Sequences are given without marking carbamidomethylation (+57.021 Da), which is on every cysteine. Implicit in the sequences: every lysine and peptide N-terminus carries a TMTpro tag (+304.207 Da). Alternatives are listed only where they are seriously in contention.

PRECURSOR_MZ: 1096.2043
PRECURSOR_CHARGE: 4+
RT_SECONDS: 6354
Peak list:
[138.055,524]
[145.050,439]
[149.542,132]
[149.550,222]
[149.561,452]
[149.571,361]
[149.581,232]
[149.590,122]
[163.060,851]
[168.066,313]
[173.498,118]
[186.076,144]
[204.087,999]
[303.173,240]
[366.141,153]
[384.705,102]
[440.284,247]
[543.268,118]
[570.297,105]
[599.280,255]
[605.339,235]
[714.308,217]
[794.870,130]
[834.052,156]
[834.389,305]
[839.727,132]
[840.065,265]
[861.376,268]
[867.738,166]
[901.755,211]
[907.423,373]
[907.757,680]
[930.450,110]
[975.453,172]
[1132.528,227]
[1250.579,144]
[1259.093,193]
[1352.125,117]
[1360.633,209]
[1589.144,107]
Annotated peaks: ox HexNAc fragment = 138.06, ox HexNAc-2H2O = 168.07, ox HexNAc-H2O = 186.08, ox HexNAc = 204.09, b2²⁺ = 303.17, ox HexHexNAc = 366.14, b3²⁺ = 384.71, a1 = 440.28, b7²⁺ = 570.30, y5 = 599.28, b2 = 605.34, y6 = 714.31, Y0³⁺ = 839.73, Y0³⁺ M+1 = 840.07, y7 = 861.38, Y1³⁺ = 907.42, Y1³⁺ M+1 = 907.76, y10 = 1132.53, Y0²⁺ = 1259.09, Y1²⁺ = 1360.63
Peptide call: YHYN(+1864.63)GSLMDGTLFDSSYSR
Confidence: 90%
Calculated mass: 4380.7944 Da
Error: -1.4 ppm
Matched intensity: 56%
Bonds covered: 7 of 18
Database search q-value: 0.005
Taxon: Mus musculus
Neutral mass: 4380.788 Da

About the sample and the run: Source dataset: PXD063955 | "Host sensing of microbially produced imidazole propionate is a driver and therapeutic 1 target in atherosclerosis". Taxon: Mus musculus. The protein sample was treated with trypsin for digestion. MS/MS on Orbitrap Fusion, fragmentation by HCD.